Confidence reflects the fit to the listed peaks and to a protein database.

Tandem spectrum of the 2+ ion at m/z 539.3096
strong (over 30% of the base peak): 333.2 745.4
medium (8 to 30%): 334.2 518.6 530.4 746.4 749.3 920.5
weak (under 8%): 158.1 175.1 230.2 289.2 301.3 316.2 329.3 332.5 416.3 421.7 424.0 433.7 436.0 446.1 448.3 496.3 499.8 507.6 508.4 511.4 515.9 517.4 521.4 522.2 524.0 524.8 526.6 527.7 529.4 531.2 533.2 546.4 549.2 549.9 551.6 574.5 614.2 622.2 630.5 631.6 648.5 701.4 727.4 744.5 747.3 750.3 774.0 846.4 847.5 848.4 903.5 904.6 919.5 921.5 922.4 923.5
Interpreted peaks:
| m/z | ion |
|---|---|
| 175.1 | y1 |
| 333.2 | y3 |
| 749.3 | y7 |
| 329.3 | b1 |
| 416.3 | b2 |
| 529.4 | b3 |
| 630.5 | b4 |
| 745.4 | b5 |
| 846.4 | b6 |
| 903.5 | b7 |
| 316.2 | y3-NH3 |
| 727.4 | b5-H2O |
| 301.3 | a1 |
| 530.4 | parent-H2O++ |
| 631.6 | b4 M+1 |
| 746.4 | b5 M+1 |
| 750.3 | y7 M+1 |
| 847.5 | b6 M+1 |
| 904.6 | b7 M+1 |
Interpretation: [TMT6plex]-VSLTDTGR, near certain, 99%
Elemental formula: C42[13C]4H81N12[15N]O16
Calculated mass: 1076.6029 Da
Backbone bonds with an ion: 7 of 7
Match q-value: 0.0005
From protein: Type-1 angiotensin II receptor-associated protein (AGTRAP, Q6RW13)
Protein positions: 79-86
Measured neutral mass: 1076.605 Da
Residues the ladder does not order: none

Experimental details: Source organism: Homo sapiens. Conditions of this sample: strain: OCI-AML3; material: cells. The enzyme used for digestion was trypsin. The spectra were recorded with CID fragmentation. MS2 resolution: low (0.5 m/z tolerance).